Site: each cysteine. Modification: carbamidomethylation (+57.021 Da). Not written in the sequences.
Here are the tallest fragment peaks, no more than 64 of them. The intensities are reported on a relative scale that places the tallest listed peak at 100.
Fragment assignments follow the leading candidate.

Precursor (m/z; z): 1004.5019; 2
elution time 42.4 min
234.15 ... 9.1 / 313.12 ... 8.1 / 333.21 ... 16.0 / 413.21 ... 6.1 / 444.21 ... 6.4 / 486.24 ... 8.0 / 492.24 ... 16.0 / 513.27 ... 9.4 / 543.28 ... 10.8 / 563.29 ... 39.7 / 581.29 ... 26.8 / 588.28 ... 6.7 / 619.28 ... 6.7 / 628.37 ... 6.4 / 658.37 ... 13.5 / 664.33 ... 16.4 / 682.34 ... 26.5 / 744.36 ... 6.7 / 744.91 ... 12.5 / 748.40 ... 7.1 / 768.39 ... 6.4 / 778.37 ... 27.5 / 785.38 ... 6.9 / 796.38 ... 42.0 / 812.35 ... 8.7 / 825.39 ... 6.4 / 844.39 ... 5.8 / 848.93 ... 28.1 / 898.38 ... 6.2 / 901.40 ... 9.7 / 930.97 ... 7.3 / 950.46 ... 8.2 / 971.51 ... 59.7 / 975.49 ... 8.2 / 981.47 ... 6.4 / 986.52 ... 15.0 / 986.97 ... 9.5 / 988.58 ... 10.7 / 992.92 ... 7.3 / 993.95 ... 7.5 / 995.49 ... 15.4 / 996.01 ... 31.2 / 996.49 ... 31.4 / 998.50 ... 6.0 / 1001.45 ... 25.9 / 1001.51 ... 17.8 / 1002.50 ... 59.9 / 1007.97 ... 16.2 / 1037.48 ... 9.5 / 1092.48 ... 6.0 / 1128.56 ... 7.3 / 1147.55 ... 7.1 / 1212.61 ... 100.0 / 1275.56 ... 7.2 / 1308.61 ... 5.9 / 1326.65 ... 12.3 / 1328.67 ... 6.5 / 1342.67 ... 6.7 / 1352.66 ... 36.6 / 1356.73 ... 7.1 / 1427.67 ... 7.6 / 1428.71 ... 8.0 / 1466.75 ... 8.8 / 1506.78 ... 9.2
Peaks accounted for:
| m/z | ion |
|---|---|
| 234.15 | y2 |
| 333.21 | y3 |
| 492.24 | b5-18 |
| 563.29 | b6-18 |
| 581.29 | b6 |
| 658.37 | y6 |
| 664.33 | b7-18 |
| 682.34 | b7 |
| 768.39 | a8 |
| 778.37 | b8-18 |
| 796.38 | b8 |
| 848.93 | y17^2+ |
| 950.46 | b10 |
| 971.51 | y9 |
| 995.49 | p-18^2+ |
| 1037.48 | b11 |
| 1212.61 | y12 |
| 1326.65 | y13 |
Putative peptide: (+26.02)-LGDPTATNPGSPESPVEVSK
Certainty: 35%
Other candidates: none found
Observed mass: 2006.989 Da

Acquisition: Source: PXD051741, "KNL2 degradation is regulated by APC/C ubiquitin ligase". Sample from Arabidopsis thaliana. Recorded for this sample: extract: IgG bead affinity purification, in-gel tryptic digest. Proteolytic enzyme: trypsin. Mass spectrometer used: maXis.